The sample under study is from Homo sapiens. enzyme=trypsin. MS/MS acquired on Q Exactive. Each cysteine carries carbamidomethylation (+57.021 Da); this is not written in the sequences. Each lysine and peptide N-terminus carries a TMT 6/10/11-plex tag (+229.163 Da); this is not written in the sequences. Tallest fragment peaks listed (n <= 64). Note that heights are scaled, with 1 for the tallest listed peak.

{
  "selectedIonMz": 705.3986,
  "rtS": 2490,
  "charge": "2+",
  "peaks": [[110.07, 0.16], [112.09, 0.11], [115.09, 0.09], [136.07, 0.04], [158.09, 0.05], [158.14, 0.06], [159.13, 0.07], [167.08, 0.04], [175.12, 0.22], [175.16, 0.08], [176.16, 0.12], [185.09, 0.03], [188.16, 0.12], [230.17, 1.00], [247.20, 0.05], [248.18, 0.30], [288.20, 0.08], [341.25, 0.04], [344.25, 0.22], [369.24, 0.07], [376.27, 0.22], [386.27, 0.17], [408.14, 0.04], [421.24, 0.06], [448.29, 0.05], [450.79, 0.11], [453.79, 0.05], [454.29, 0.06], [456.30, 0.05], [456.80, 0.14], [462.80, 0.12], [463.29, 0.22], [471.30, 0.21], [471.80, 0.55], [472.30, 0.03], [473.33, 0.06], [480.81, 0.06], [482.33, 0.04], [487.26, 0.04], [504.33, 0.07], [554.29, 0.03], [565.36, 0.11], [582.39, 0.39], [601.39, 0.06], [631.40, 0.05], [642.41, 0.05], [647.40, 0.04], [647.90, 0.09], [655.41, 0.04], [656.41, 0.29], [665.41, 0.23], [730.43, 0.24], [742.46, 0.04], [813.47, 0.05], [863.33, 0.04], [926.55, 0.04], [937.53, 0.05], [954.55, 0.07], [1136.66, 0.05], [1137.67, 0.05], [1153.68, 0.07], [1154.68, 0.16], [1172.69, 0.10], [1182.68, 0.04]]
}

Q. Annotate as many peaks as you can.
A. 112.09 imm(R-NH3) | 230.17 cleaved tag | 376.27 y1 | 386.27 b1 | 482.33 b2-NH3 | 504.33 y2 | 582.39 b3-H3PO4 | 656.41 precursor-H3PO4(2+) | 730.43 y4 | 813.47 y5-H3PO4 | 926.55 y6-H3PO4

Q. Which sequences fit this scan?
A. RLT(+79.97)PEQK (confident)

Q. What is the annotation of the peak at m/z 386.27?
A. m/z 386.27 is b1: the first residue (R), charge 1+.

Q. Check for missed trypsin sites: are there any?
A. Cleavage was missed after R1, for a total of 1.

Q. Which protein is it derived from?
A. Protein Shroom3 (SHROOM3, Q8TF72), residues 1010 to 1016.